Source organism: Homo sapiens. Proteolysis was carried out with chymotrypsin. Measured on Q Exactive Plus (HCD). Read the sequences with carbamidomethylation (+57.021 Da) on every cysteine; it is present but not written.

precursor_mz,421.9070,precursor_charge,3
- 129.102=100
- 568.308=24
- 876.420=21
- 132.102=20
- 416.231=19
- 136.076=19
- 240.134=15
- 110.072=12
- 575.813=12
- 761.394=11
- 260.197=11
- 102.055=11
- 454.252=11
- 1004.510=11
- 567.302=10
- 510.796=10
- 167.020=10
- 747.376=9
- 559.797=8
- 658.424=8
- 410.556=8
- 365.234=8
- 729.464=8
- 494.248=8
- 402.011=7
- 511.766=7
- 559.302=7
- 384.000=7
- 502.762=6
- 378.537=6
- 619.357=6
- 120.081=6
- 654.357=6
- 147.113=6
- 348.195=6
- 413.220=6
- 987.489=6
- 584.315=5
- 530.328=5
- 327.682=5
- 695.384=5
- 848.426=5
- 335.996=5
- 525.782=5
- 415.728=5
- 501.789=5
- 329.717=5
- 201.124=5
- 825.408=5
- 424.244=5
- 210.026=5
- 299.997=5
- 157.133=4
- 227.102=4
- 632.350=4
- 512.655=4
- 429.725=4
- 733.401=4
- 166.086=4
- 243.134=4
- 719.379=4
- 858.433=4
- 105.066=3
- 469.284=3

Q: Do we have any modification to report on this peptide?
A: Nope.

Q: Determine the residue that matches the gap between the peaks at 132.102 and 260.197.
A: Gap 128.095: lysine (K), residue mass 128.095.

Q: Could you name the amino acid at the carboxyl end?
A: The residue is leucine or isoleucine (L/I).

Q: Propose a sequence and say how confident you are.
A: KDIRAQYEKL
Match probability: 99%

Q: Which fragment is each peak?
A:
mz,ion
132.102,y(1) +L
260.197,y(2) +K
454.252,y(7)^2
510.796,y(8)^2 +I
568.308,y(9)^2 +D
1004.510,b(8)
502.762,b(8)^2
501.789,y(8)-H2O^2
559.302,y(9)-H2O^2
559.797,y(9)-NH3^2
227.102,b(2)-NH3
695.384,b(6)-NH3
348.195,b(6)-NH3^2
429.725,b(7)-NH3^2
987.489,b(8)-NH3
494.248,b(8)-NH3^2
416.231,precursor-NH3^3
469.284,internal IRAQ
102.055,imm(E)
136.076,imm(Y)